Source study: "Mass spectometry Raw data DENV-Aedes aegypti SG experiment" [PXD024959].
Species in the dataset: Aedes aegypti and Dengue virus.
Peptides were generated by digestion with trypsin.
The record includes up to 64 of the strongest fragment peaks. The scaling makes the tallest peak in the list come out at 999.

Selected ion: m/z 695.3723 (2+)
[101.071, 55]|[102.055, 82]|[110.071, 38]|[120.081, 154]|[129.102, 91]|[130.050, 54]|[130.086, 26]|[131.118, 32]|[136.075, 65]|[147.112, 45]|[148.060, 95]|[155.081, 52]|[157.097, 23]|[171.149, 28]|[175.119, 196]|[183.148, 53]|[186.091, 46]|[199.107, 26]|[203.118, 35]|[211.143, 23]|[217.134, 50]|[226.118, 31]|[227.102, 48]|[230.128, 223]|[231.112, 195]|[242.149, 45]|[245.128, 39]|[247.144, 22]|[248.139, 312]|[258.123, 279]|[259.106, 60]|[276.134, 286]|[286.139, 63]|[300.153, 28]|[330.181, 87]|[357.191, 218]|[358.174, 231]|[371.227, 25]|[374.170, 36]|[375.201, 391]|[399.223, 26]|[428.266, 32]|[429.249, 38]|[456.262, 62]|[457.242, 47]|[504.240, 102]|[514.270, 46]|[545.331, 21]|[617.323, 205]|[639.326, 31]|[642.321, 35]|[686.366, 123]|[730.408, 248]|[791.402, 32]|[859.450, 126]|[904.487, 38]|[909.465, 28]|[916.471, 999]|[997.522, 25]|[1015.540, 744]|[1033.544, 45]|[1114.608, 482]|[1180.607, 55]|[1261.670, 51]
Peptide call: QFVVGEIIEAER
Match confidence: 99%
Chemical formula: C62H100N16O20
Mass error: +0.0 ppm
Matched intensity: 77%
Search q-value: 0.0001
Species: Aedes aegypti
Precursor neutral mass: 1388.730 Da
Residues the ladder does not order: A10-E11
Peak labels: 101.071 = a1 | 102.055 = immonium E | 120.081 = immonium F | 129.102 = VG-CO internal | 157.097 = VG internal | 175.119 = y1 | 247.144 = FV internal | 248.139 = a2 | 258.123 = b2-H2O | 259.106 = b2-NH3 | 276.134 = b2 | 286.139 = VGE internal | 300.153 = GEI internal | 357.191 = b3-H2O | 358.174 = b3-NH3 | 375.201 = b3 | 399.223 = VGEI internal | 456.262 = b4-H2O | 457.242 = b4-NH3 | 504.240 = y4 | 514.270 = b5-NH3 | 617.323 = y5 | 642.321 = b6-H2O | 686.366 = prec-H2O(2+) | 730.408 = y6 | 859.450 = y7 | 916.471 = y8 | 1015.540 = b9 | 1114.608 = y10 | 1261.670 = y11